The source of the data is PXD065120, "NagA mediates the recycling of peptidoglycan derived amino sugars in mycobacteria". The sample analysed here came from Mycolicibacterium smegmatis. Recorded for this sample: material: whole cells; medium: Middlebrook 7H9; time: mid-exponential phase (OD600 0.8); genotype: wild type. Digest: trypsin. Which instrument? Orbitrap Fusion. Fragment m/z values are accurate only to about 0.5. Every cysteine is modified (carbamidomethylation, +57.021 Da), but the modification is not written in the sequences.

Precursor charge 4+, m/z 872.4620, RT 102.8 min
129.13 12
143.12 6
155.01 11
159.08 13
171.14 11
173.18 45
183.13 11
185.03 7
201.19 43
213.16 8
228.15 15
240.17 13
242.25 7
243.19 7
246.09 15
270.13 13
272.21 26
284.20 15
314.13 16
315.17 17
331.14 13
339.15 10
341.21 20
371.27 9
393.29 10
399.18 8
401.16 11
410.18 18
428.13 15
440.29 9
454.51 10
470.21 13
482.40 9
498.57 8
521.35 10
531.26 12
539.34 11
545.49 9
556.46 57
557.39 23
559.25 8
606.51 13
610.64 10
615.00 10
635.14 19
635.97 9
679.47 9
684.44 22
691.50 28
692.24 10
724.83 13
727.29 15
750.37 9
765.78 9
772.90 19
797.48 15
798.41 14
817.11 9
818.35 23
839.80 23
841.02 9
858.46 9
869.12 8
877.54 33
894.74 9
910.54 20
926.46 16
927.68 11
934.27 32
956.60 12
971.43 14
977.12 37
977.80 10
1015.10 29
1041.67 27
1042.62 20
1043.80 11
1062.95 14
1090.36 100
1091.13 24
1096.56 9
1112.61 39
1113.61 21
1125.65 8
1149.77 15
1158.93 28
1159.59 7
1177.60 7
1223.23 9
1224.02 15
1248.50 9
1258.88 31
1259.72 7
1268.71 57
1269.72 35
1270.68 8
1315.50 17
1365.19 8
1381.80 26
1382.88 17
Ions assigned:
y2 272.21
y3 371.27
y5 556.46
y6 684.44
y7 797.48
y7++ 399.18
y8 926.46
y9++ 521.35
y10 1112.61
y11++ 606.51
y12 1268.71
y13 1381.80
y13++ 691.50
y18++ 956.60
y21++ 1090.36
y22++ 1158.93
y23++ 1223.23
y24++ 1258.88
y25++ 1315.50
y25+++ 877.54
y26++ 1365.19
y27+++ 934.27
y28+++ 977.12
y33+++ 1125.65
b2 201.19
b6 559.25
b9 858.46
y5-NH3 539.34
b2-H2O 183.13
b3-H2O 284.20
b4-H2O 341.21
a2 173.18
y9 or y20++ 1041.67
y5 isotope 557.39
y10 isotope 1113.61
y12 isotope 1269.72
y13 isotope 1382.88
Rank 1: LSTGSIEAVLAEHPAVAECAVIGVADELKGQVPR
Probability correct: 99%
Modifications: only the fixed ones | Source protein: AMP-dependent synthetase and ligase (MSMEI_5255, I7FS83) | Taxon: Mycolicibacterium smegmatis | Neutral mass: 3485.819 Da | Residues whose order the peaks leave open: T3-I6, P14-V16, A17-V21, G30-Q31, P33-R34